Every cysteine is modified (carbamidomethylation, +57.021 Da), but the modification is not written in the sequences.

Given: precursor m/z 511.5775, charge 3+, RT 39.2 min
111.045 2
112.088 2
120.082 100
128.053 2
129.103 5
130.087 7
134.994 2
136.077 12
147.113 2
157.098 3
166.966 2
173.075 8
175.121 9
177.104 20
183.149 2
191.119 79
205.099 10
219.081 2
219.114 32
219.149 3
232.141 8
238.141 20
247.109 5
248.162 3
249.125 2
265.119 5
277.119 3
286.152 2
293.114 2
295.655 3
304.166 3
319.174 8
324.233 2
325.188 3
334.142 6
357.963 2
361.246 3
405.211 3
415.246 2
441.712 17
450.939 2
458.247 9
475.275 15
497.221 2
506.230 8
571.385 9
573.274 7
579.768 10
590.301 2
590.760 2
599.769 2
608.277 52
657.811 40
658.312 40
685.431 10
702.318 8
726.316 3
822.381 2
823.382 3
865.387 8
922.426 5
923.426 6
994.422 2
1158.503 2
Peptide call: AFVGFEYEDSRGR
Estimated probability: 99%
Modifications: none | Formula: C68H97N19O22 | Calculated mass: 1531.7056 Da | Intensity explained: 84% | Bonds covered: 9 of 12 | Source protein: Nonsense-mediated mRNA decay factor SMG8 (SMG8, Q8ND04) | Position in protein: 845-857 | Species: Homo sapiens
Fragment ions:
111.045 2 unassigned
112.088 2 R-NH3 immonium
120.082 100 F immonium
128.053 2 unassigned
129.103 5 internal VG-CO
130.087 7 unassigned
134.994 2 unassigned
136.077 12 Y immonium
147.113 2 unassigned
157.098 3 internal VG
166.966 2 unassigned
173.075 8 unassigned
175.121 9 y1
177.104 20 internal GF-CO
183.149 2 unassigned
191.119 79 a2
205.099 10 internal GF
219.081 2 unassigned
219.114 32 b2
219.149 3 unassigned
232.141 8 y2
238.141 20 y4++
247.109 5 unassigned
248.162 3 unassigned
249.125 2 internal FE-CO
265.119 5 internal EY-CO
277.119 3 internal FE
286.152 2 unassigned
293.114 2 internal EY
295.655 3 y5++
304.166 3 internal FVG
319.174 8 unassigned
324.233 2 unassigned
325.188 3 unassigned
334.142 6 internal GFE
357.963 2 unassigned
361.246 3 unassigned
405.211 3 unassigned
415.246 2 unassigned
441.712 17 y7++
450.939 2 unassigned
458.247 9 y4-NH3
475.275 15 y4
497.221 2 y8-H2O++
506.230 8 y8++
571.385 9 unassigned
573.274 7 y5-NH3
579.768 10 y9++
590.301 2 y5
590.760 2 unassigned
599.769 2 y10-NH3++
608.277 52 y10++
657.811 40 y11++
658.312 40 y11++ isotope
685.431 10 unassigned
702.318 8 y6-NH3
726.316 3 unassigned
822.381 2 unassigned
823.382 3 unassigned
865.387 8 y7-NH3
922.426 5 unassigned
923.426 6 unassigned
994.422 2 y8-NH3
1158.503 2 unassigned

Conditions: Species of origin: Homo sapiens. Digest: trypsin. Peptides were fragmented with HCD.